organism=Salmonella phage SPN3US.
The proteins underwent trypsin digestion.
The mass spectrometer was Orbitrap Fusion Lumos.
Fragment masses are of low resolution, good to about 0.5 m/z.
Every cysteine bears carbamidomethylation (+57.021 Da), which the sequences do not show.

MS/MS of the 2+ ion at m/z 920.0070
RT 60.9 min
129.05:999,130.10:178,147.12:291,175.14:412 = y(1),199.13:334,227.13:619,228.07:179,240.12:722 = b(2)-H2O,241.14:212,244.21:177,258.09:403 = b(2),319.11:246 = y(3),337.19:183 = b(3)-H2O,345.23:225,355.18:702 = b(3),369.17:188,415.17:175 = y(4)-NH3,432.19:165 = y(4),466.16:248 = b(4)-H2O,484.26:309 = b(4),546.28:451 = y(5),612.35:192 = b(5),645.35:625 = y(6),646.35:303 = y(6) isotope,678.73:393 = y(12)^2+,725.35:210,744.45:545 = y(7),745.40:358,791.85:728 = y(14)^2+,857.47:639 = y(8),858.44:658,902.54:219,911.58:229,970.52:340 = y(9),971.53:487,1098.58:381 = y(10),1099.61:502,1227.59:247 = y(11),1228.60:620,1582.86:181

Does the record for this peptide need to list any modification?
No, none to report.

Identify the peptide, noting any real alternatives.
EQPEKEQLLVVNLSGR, probability 0.99